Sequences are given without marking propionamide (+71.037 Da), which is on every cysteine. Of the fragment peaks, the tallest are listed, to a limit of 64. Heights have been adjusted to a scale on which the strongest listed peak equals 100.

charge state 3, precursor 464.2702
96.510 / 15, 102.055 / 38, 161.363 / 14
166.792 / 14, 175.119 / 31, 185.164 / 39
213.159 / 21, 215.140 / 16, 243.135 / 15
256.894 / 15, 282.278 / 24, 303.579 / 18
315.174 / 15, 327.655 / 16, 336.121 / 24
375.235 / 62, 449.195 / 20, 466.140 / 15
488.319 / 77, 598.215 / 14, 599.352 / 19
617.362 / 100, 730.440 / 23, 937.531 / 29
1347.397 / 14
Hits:
1. VLGYDLLELSLR (0.99)
PTMs: none
Calculated mass: 1389.7868 Da
Precursor error: +1.4 ppm
Share of listed intensity explained: 68%
Protein: Malonyl-CoA-acyl carrier protein transacylase, mitochondrial (MCAT, E1BPG0)
Marked peaks: 617.362 -> y5, 488.319 -> y4, 375.235 -> y3, 185.164 -> a2, 102.055 -> imm E, 175.119 -> y1, 336.121 -> int(GYD), 730.440 -> y6, 213.159 -> b2, 599.352 -> y5-18, 215.140 -> int(LE-28), 243.135 -> int(LE)

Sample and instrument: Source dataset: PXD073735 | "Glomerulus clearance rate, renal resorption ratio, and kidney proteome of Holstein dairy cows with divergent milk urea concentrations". Sample origin: Bos taurus. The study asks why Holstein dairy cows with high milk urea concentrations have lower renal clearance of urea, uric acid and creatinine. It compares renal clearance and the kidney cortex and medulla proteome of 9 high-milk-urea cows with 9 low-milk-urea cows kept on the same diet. Recorded for this sample: strain: German Holstein; material: kidney cortex and medulla; medium: total mixed ration, 15% crude protein. Digested with trypsin. Analysis was carried out on Q Exactive HF.